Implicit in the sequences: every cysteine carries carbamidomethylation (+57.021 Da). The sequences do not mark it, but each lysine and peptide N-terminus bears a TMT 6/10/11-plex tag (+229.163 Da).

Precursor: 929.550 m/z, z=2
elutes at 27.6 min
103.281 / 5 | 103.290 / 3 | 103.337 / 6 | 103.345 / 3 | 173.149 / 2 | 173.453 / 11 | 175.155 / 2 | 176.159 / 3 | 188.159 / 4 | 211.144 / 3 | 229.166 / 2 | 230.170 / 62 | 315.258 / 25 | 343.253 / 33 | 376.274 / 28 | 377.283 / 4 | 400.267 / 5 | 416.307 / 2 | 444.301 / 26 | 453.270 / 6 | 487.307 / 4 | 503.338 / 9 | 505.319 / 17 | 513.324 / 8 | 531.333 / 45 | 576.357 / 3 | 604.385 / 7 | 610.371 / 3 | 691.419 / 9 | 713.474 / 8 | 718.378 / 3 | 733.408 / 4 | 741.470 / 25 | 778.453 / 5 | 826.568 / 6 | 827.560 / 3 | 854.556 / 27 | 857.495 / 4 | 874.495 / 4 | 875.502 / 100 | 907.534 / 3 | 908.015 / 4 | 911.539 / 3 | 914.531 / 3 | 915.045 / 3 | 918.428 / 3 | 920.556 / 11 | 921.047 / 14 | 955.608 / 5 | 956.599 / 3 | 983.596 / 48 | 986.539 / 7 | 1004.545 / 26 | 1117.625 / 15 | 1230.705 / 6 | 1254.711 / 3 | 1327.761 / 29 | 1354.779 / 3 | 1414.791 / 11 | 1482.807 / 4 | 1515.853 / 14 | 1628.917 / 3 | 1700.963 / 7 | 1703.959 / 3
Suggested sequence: ITSPLLEPSSVEK
Posterior probability: 99%
PTMs: only the fixed ones
Molecular formula: C78[13C]8H146N16[15N]2O26
Explained intensity: 85%
Cleavages seen: 12 of 12
Order not fixed by the main ion series: none
Labelled peaks: 211.144 PL internal | 230.170 tag ion | 315.258 a1 | 343.253 b1 | 376.274 y1 | 416.307 a2 | 444.301 b2 | 453.270 PLLE internal | 487.307 y2-18 | 503.338 a3 | 505.319 y2 | 513.324 b3-18 | 531.333 b3 | 604.385 y3 | 610.371 b4-18 | 691.419 y4 | 713.474 a5 | 741.470 b5 | 778.453 y5 | 854.556 b6 | 857.495 y6-18 | 875.502 y6 | 920.556 parent-18(2+) | 921.047 parent-17(2+) | 983.596 b7 | 986.539 y7-18 | 1004.545 y7 | 1117.625 y8 | 1230.705 y9 | 1254.711 b10 | 1327.761 y10 | 1414.791 y11 | 1482.807 b12 | 1515.853 y12

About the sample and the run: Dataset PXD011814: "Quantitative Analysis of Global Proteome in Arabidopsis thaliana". The analysed material came from Arabidopsis thaliana. Experimental condition: material: seedling. Proteins were cut into peptides with trypsin. The mass spectrometer used was Q Exactive, with HCD as the fragmentation method.